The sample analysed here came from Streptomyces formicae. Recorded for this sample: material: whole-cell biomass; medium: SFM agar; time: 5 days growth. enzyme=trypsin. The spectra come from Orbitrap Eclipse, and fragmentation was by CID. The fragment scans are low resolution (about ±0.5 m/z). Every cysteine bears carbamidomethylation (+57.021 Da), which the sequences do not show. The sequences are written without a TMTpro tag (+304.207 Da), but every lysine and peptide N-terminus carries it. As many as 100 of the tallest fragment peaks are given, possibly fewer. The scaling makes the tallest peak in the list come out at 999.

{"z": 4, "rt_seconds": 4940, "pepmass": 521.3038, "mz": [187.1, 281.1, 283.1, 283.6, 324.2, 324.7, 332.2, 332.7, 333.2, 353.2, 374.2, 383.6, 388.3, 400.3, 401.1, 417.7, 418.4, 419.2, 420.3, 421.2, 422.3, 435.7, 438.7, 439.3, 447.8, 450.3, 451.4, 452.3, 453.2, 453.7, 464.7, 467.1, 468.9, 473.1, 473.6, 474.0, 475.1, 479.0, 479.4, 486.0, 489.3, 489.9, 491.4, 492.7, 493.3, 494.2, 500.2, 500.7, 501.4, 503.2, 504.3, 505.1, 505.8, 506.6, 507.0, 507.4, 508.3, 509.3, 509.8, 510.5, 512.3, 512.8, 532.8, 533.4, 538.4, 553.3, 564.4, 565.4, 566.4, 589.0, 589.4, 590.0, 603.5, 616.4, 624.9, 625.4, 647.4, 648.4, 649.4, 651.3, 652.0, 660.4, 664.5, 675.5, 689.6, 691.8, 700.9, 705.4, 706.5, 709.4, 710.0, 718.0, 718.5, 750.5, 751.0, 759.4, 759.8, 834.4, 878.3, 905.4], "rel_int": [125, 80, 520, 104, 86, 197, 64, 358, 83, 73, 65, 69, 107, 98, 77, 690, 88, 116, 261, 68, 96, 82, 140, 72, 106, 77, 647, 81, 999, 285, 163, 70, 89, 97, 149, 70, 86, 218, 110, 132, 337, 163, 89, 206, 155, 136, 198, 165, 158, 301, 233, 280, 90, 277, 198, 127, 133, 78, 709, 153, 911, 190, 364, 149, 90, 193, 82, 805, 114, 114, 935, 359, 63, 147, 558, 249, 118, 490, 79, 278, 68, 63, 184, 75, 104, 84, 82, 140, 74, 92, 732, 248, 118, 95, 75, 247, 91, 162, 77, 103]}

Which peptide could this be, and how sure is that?
DVEGEALSTLVVNK
Confidence: confident

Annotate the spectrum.
589.4 [y8^2] | 565.4 [y2] | 710.0 [b11^2] | 509.8 [b7^2] | 451.4 [y1] | 624.9 [y9^2] | 648.4 [b3] | 532.8 [y7^2] | 332.7 [y3^2] | 420.3 [b1] | 718.0 [y11^2] | 759.4 [b12^2] | 553.3 [b8^2] | 664.5 [y3] | 834.4 [b5] | 705.4 [b4] | 566.4 [y2+i] | 689.6 [y10^2] | 905.4 [b6] | 491.4 [a2] | 452.3 [y1+i] | 649.4 [b3+i] | 706.5 [b4+i] | 421.2 [b1+i] | 660.4 [b10^2]

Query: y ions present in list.
y1, y2, y3, y7, y8, y9, y10 and y11.

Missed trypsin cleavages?
There are none.

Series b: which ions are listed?
b1, b3, b4, b5, b6, b7, b8, b10, b11 and b12.

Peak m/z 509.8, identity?
Ion b7^2 is the peak at m/z 509.8: the first 7 residues (DVEGEAL), charge 2+.